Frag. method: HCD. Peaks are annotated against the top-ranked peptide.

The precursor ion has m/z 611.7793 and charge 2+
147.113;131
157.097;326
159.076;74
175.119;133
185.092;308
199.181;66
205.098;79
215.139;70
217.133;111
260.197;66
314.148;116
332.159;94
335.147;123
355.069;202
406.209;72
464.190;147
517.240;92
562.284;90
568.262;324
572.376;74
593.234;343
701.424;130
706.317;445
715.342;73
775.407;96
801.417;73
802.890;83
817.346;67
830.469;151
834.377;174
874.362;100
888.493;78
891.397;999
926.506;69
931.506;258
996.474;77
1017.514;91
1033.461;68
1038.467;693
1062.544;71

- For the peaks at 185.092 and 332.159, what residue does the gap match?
  A gap of 147.067 fits phenylalanine (F), residue mass 147.068.

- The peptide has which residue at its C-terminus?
  Arginine, i.e. R.

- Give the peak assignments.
  175.119	y1
335.147	y2
464.190	y3
593.234	y4
706.317	y5
834.377	y6
891.397	y7
1038.467	y8
568.262	y9²⁺
185.092	b2
332.159	b3
517.240	b5
817.346	y6-NH3
874.362	y7-NH3
314.148	b3-H2O
157.097	a2
205.098	int FG

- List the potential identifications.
  SPFGQIEEC(+57.02)R (prob. 0.99)

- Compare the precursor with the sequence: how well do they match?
  The m/z calculates to 611.7797, so the error is -0.6 ppm.

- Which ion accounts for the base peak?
  You are looking at y7 at m/z 891.397, which corresponds to the last 7 residues (GQIEECR), charge 1+.

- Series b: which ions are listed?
  b2, b3 and b5.

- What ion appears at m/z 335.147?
  The ion observed at m/z 335.147 is y2. It represents the last 2 residues (CR), charge 1+.